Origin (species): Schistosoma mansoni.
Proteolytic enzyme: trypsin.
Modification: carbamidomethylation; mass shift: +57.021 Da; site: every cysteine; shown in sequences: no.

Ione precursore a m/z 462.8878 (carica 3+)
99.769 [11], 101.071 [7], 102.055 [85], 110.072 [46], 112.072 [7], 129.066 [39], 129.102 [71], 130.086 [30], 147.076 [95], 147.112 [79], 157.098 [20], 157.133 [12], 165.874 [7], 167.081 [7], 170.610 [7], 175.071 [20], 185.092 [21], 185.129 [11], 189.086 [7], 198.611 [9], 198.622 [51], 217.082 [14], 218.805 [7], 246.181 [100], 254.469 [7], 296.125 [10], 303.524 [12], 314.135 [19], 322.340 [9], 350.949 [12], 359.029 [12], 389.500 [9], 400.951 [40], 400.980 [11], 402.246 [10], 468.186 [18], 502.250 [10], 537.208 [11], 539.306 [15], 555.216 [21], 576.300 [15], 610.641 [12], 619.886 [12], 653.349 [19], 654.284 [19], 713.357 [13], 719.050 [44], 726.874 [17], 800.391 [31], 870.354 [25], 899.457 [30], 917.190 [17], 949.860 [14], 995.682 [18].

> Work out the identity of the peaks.
- 102.055: immonium E
- 110.072: immonium H
- 129.102: y1-H2O
- 130.086: y1-NH3
- 147.076: a2
- 147.112: y1
- 175.071: b2
- 246.181: y2
- 296.125: int(PSE-H2O)
- 314.135: int(PSE)
- 468.186: int(HNTD)
- 576.300: y5
- 713.357: y6
- 800.391: y7
- 899.457: y8

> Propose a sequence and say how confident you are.
  SSPSEVSHNTDVK | 99%

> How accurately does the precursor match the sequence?
Theoretical m/z 462.8880; mass error -0.5 ppm.